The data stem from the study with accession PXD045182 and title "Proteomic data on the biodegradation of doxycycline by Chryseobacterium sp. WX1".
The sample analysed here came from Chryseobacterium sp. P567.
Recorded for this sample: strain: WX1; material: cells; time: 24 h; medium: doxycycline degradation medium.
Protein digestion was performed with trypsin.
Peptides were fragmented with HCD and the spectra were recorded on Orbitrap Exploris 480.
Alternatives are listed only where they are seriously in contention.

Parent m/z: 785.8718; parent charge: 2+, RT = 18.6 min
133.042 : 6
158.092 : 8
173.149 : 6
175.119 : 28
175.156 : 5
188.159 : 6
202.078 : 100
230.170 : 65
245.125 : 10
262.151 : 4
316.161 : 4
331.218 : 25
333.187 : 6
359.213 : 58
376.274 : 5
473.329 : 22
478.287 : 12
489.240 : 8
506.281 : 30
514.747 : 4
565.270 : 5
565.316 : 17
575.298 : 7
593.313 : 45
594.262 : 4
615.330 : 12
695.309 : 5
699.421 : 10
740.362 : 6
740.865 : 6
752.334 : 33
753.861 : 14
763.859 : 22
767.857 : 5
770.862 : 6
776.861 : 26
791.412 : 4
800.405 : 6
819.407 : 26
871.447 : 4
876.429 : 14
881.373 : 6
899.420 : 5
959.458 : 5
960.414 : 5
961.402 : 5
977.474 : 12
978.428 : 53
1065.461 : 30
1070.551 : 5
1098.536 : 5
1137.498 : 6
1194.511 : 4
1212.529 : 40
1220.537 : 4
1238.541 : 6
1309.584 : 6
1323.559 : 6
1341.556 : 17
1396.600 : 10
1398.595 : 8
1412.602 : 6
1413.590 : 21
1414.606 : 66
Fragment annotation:
imm. C(cam): 133.042
y1-NH3: 158.092
y1: 175.119
intact tag: 230.170
y2-NH3: 245.125
y2: 262.151
y3-NH3: 316.161
a1: 331.218
y3: 333.187
b1: 359.213
a2: 478.287
b2: 506.281
a3: 565.316
b3-H2O: 575.298
b3: 593.313
y5: 594.262
y6: 695.309
y7: 752.334
prec-H2O 2+: 776.861
a5: 791.412
b5: 819.407
b6: 876.429
y8: 881.373
b7-H2O: 959.458
y9-H2O: 960.414
y9-NH3: 961.402
b7: 977.474
y9: 978.428
y10: 1065.461
b8: 1137.498
y11-H2O: 1194.511
y11: 1212.529
b9-H2O: 1220.537
b9: 1238.541
b10: 1309.584
Top candidate: (tmt)-EFSPEGTC(cam)TASR
How sure: firm
Modifications: a TMT 6/10/11-plex tag on the N-terminus and carbamidomethylation on C8; Chemical formula: C62[13C]4H104N17[15N]O24S; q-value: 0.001; Residues the ladder does not order: none
Likely interfering peptide: (tmt)-GNVDANAPEPK(tmt) (2+, m/z 785.43): y1 376.274, y2 473.329, b4 615.330, y4 699.421, b6 800.405, b7 871.447